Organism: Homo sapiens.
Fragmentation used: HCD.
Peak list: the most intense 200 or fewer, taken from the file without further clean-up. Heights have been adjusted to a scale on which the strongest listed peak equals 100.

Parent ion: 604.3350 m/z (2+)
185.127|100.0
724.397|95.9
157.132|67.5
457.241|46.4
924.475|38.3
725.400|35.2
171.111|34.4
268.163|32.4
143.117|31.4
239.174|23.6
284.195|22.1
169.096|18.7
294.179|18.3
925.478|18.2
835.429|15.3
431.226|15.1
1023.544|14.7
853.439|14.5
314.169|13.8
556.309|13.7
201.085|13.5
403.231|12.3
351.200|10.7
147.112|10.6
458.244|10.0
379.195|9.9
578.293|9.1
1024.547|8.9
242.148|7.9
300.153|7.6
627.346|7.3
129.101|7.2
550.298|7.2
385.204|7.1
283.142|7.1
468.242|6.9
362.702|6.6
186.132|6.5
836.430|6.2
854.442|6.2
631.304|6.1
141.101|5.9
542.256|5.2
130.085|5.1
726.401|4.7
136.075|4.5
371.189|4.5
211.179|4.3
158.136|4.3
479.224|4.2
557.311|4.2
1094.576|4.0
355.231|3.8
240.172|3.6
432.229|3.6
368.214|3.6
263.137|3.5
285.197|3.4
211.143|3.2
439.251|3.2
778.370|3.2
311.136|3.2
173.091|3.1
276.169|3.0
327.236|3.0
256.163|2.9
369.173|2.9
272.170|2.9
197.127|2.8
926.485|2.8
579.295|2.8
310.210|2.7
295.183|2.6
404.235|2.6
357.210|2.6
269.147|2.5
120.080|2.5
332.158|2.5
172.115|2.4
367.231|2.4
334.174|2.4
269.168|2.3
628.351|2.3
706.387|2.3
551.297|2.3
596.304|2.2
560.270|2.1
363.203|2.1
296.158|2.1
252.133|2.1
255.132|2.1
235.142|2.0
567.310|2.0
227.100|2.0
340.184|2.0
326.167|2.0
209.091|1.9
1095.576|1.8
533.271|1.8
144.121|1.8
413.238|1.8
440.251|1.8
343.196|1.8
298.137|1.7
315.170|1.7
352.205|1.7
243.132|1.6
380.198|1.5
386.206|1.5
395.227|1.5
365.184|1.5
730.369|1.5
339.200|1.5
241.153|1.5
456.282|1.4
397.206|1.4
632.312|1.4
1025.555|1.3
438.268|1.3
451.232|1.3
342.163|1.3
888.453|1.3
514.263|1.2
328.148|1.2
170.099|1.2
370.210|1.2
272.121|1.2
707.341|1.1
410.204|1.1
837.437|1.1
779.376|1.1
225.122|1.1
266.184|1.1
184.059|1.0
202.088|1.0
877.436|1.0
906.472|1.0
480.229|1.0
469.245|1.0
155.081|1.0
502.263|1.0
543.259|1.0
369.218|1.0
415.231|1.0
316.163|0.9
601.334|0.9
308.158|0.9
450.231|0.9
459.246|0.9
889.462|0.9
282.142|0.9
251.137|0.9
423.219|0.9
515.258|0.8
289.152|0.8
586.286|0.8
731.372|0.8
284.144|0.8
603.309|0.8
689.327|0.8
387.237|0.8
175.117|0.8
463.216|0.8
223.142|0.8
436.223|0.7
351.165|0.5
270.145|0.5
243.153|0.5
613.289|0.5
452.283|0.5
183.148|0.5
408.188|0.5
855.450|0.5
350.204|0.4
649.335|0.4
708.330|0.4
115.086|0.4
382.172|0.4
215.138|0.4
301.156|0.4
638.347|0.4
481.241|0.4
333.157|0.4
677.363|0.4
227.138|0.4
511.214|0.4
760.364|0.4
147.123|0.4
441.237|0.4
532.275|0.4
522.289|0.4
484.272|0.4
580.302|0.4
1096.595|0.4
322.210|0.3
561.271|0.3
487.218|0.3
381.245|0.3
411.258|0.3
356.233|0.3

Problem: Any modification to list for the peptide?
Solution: No, there is none to report.

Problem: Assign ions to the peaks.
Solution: F immonium = 120.080, y1-H2O = 129.101, y1-NH3 = 130.085, Y immonium = 136.075, int(PA-CO) = 141.101, int(AV-CO) = 143.117, int(AV-CO) iso1 = 144.121, y1 = 147.112, a2 = 157.132, a2 iso1 = 158.136, int(PA) = 169.096, int(PA) iso1 = 170.099, int(AV) = 171.111, int(AV) iso1 = 172.115, int(AE-CO) = 173.091, b2 = 185.127, b2 iso1 = 186.132, int(AE) = 201.085, int(AE) iso1 = 202.088, int(EP-H2O) = 209.091, int(EP) = 227.100, int(VY-CO) = 235.142, int(AVA) = 242.148, int(AVA) iso1 = 243.153, int(VY) = 263.137, b3-H2O = 266.184, int(PAV) = 268.163, int(PAV) iso1 = 269.168, y2-H2O = 276.169, int(VAE-H2O) = 282.142, int(YF-CO) = 283.142, int(YF-CO) iso1 = 284.144, b3 = 284.195, b3 iso1 = 285.197, y2 = 294.179, y2 iso1 = 295.183, int(AEP) = 298.137, int(VAE) = 300.153, int(VAE) iso1 = 301.156, int(YF) = 311.136, a4 = 327.236, int(AVY) = 334.174, b4 = 355.231, b4 iso1 = 356.233, y6²⁺ = 362.702, y6²⁺ iso1 = 363.203, int(AEPA) = 369.173, int(AVAE) = 371.189, int(VAEP) = 397.206, int(VYF) = 410.204, int(PAVY) = 431.226, int(PAVY) iso1 = 432.229, a5 = 456.282, y3 = 457.241, y3 iso1 = 458.244, y3 iso2 = 459.246, int(AVYF) = 481.241, b5 = 484.272, y4 = 556.309, y4 iso1 = 557.311, int(PAVYF) = 578.293, int(PAVYF) iso1 = 579.295, int(PAVYF) iso2 = 580.302, y5 = 627.346, y5 iso1 = 628.351, y6 = 724.397, y6 iso1 = 725.400, y6 iso2 = 726.401, y7-H2O = 835.429, y7-H2O iso1 = 836.430, y7-H2O iso2 = 837.437, y7 = 853.439, y7 iso1 = 854.442, y7 iso2 = 855.450, y8-H2O = 906.472, y8 = 924.475, y8 iso1 = 925.478, y8 iso2 = 926.485, y9 = 1023.544, y9 iso1 = 1024.547, y9 iso2 = 1025.555, y10 = 1094.576, y10 iso1 = 1095.576

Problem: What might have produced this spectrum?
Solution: LAVAEPAVYFK [0.99]

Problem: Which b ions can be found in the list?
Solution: b2, b3, b4 and b5.

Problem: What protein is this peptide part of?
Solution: Calreticulin (CALR, P27797), residues 14 to 24.

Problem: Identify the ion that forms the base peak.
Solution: The identity of the m/z 185.127 peak is b2: the first 2 residues (LA), charge 1+.

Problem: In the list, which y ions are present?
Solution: y1, y2, y3, y4, y5, y6, y7, y8, y9 and y10.